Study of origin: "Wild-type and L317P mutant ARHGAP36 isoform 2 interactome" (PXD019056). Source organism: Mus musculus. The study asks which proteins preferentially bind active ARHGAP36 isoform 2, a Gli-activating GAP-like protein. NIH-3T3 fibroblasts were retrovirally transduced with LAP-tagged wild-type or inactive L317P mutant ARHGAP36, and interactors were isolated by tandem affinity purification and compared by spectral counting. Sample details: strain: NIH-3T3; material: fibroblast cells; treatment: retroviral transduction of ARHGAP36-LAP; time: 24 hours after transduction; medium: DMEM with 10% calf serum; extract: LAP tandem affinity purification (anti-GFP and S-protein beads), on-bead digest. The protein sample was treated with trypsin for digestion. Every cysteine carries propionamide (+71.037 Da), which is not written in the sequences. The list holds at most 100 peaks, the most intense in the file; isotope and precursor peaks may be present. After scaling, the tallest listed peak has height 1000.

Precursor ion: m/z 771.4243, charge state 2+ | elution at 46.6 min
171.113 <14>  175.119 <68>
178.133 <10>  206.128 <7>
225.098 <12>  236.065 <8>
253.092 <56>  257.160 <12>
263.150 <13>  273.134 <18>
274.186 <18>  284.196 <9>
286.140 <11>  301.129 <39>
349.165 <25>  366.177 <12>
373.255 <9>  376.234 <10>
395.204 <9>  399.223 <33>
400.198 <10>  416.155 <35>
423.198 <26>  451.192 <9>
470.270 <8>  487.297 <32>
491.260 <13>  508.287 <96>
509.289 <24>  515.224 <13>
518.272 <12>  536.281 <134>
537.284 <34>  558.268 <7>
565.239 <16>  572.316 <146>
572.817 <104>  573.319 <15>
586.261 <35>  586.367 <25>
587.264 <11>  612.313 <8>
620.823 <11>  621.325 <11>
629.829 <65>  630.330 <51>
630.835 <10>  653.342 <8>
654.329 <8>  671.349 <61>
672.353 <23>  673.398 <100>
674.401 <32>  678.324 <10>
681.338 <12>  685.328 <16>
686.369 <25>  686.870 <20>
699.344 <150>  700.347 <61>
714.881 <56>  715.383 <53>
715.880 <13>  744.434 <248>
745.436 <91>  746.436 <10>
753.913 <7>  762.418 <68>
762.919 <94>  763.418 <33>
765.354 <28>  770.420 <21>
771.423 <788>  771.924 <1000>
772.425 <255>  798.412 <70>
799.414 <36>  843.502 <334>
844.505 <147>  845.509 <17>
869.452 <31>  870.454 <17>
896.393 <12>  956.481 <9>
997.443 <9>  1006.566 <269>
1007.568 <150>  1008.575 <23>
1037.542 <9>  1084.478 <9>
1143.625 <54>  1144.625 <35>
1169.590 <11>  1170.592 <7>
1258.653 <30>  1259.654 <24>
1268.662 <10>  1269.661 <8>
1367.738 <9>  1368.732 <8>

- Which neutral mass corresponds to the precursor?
  1540.834 Da, which is the difference m/z − 1.00728 multiplied by 2.

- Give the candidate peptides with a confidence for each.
  LGIDHYVASVNVVR, very high

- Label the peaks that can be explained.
  * 171.113 = b2
* 175.119 = y1
* 225.098 = int DH-CO
* 253.092 = int DH
* 257.160 = y2-NH3
* 273.134 = int HY-CO
* 274.186 = y2
* 284.196 = b3
* 286.140 = int GID
* 301.129 = int HY
* 366.177 = int IDH
* 373.255 = y3
* 399.223 = b4
* 400.198 = int HYV
* 416.155 = int DHY
* 423.198 = int GIDH
* 470.270 = y4-NH3
* 487.297 = y4
* 508.287 = a5
* 509.289 = a5 iso1
* 515.224 = int DHYV
* 518.272 = b5-H2O
* 536.281 = b5
* 537.284 = b5 iso1
* 572.316 = y10++
* 572.817 = y10++ iso1
* 573.319 = y10++ iso2
* 586.367 = y5
* 620.823 = y11-H2O++
* 621.325 = y11-H2O++ iso1
* 629.829 = y11++
* 630.330 = y11++ iso1
* 630.835 = y11++ iso2
* 671.349 = a6
* 672.353 = a6 iso1
* 673.398 = y6
* 674.401 = y6 iso1
* 681.338 = b6-H2O
* 686.369 = y12++
* 686.870 = y12++ iso1
* 699.344 = b6
* 700.347 = b6 iso1
* 714.881 = y13++
* 715.383 = y13++ iso1
* 715.880 = y13++ iso2
* 744.434 = y7
* 745.436 = y7 iso1
* 746.436 = y7 iso2
* 762.418 = precursor-H2O++
* 762.919 = precursor-H2O++ iso1
* 763.418 = precursor-H2O++ iso2
* 770.420 = a7
* 771.423 = precursor++
* 771.924 = precursor++ iso1
* 772.425 = precursor++ iso2
* 798.412 = b7
* 799.414 = b7 iso1
* 843.502 = y8
* 844.505 = y8 iso1
* 845.509 = y8 iso2
* 869.452 = b8
* 870.454 = b8 iso1
* 956.481 = b9
* 1006.566 = y9
* 1007.568 = y9 iso1
* 1008.575 = y9 iso2
* 1037.542 = b10-H2O
* 1143.625 = y10
* 1144.625 = y10 iso1
* 1169.590 = b11
* 1170.592 = b11 iso1
* 1258.653 = y11
* 1259.654 = y11 iso1
* 1268.662 = b12
* 1269.661 = b12 iso1
* 1367.738 = b13
* 1368.732 = b13 iso1
Likely interfering peptide: NGQTNCYQSYSTMSITDCR, charge 3, m/z 771.99; its peaks: y2 349.165, y4 565.239, y5 678.324, y6 765.354, y7 896.393, y8 997.443, y9 1084.478